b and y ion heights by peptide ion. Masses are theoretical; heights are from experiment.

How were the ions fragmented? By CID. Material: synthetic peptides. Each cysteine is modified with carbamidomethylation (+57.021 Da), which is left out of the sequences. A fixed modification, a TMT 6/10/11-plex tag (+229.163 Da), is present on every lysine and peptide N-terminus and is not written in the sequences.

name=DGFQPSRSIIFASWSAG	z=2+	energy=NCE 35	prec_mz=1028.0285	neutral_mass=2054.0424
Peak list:
345.197[15.0] <b(1)>
402.219[6.0] <b(2)>
507.220[1.0] <y(5)>
549.287[12.0] <b(3)>
552.785[8.0] <b(8)^2>
578.257[4.0] <y(6)>
609.327[13.0] <b(9)^2>
641.333[2.0] <y(12)^2>
665.869[10.0] <b(10)^2>
677.346[25.0] <b(4)>
725.325[19.0] <y(7)>
739.404[44.0] <b(11)^2>
753.889[3.0] <y(14)^2>
774.922[53.0] <b(12)^2>
818.438[69.0] <b(13)^2>
827.423[5.0] <y(15)^2>
838.409[16.0] <y(8)>
855.934[11.0] <y(16)^2>
861.430[13.0] <b(6)>
911.478[43.0] <b(14)^2>
951.493[8.0] <y(9)>
954.994[100.0] <b(15)^2>
990.512[70.0] <b(16)^2>
1017.531[2.0] <b(7)>
1104.564[6.0] <b(8)>
1194.627[4.0] <y(11)>
1217.648[9.0] <b(9)>
1281.659[2.0] <y(12)>
1330.732[26.0] <b(10)>
1378.711[28.0] <y(13)>
1477.800[12.0] <b(11)>
1506.770[2.0] <y(14)>
1548.837[12.0] <b(12)>
1635.869[11.0] <b(13)>
1653.838[2.0] <y(15)>
1710.860[19.0] <y(16)>
1821.948[2.0] <b(14)>
END

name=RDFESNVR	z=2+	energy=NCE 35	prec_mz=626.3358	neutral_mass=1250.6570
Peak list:
274.187[5.0] <y(2)>
376.190[1.0] <y(6)^2>
386.271[39.0] <b(1)>
388.230[4.0] <y(3)>
389.208[4.0] <b(4)^2>
432.724[2.0] <b(5)^2>
475.262[100.0] <y(4)>
489.746[22.0] <b(6)^2>
501.298[51.0] <b(2)>
539.280[32.0] <b(7)^2>
604.305[18.0] <y(5)>
648.367[9.0] <b(3)>
751.373[91.0] <y(6)>
777.409[67.0] <b(4)>
864.441[2.0] <b(5)>
866.400[85.0] <y(7)>
978.484[18.0] <b(6)>
1077.553[32.0] <b(7)>
END

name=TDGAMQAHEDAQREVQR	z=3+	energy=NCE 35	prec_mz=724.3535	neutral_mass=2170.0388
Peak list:
303.178[2.0] <y(2)>
331.218[4.0] <b(1)>
402.246[10.0] <y(3)>
443.746[78.0] <y(7)^2>
446.245[36.0] <b(2)>
501.260[24.0] <y(8)^2>
503.266[2.0] <b(3)>
521.253[8.0] <b(8)^2>
531.289[8.0] <y(4)>
565.781[3.0] <y(9)^2>
574.303[9.0] <b(4)>
585.774[10.0] <b(9)^2>
634.311[9.0] <y(10)^2>
643.288[10.0] <b(10)^2>
669.829[11.0] <y(11)^2>
678.806[5.0] <b(11)^2>
687.390[2.0] <y(5)>
705.344[9.0] <b(5)>
733.858[1.0] <y(12)^2>
742.836[3.0] <b(12)^2>
799.379[3.0] <y(13)^2>
815.448[1.0] <y(6)>
820.886[6.0] <b(13)^2>
833.402[10.0] <b(6)>
834.897[5.0] <y(14)^2>
863.408[100.0] <y(15)^2>
885.407[26.0] <b(14)^2>
886.485[10.0] <y(7)>
904.440[19.0] <b(7)>
920.921[24.0] <y(16)^2>
934.942[6.0] <b(15)^2>
998.971[65.0] <b(16)^2>
1001.512[4.0] <y(8)>
1041.499[2.0] <b(8)>
1130.555[2.0] <y(9)>
1170.541[7.0] <b(9)>
1267.614[2.0] <y(10)>
1285.568[23.0] <b(10)>
END

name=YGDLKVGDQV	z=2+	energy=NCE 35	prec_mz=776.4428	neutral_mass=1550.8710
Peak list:
393.234[2.0] <b(1)>
518.316[5.0] <b(5)^2>
565.282[24.0] <b(3)>
567.850[6.0] <b(6)^2>
596.361[2.0] <b(7)^2>
653.874[100.0] <b(8)^2>
678.366[2.0] <b(4)>
717.903[14.0] <b(9)^2>
874.520[2.0] <y(6)>
987.604[18.0] <y(7)>
1035.624[1.0] <b(5)>
1159.652[3.0] <y(9)>
END

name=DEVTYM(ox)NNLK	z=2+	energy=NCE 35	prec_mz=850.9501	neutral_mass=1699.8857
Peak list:
345.197[50.0] <b(1)>
376.276[50.0] <y(1)>
474.240[100.0] <b(2)>
573.308[100.0] <b(3)>
674.356[50.0] <b(4)>
717.446[50.0] <y(4)>
1128.592[50.0] <y(7)>
END

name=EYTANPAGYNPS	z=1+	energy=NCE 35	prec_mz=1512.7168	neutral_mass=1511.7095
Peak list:
522.276[3.0] <b(2)>
623.324[5.0] <b(3)>
694.361[10.0] <b(4)>
705.320[5.0] <y(7)>
808.404[43.0] <b(5)>
819.363[1.0] <y(8)>
905.457[4.0] <b(6)>
976.494[16.0] <b(7)>
1033.515[18.0] <b(8)>
1154.511[1.0] <y(11)>
1196.578[47.0] <b(9)>
1310.621[100.0] <b(10)>
1407.674[4.0] <b(11)>
END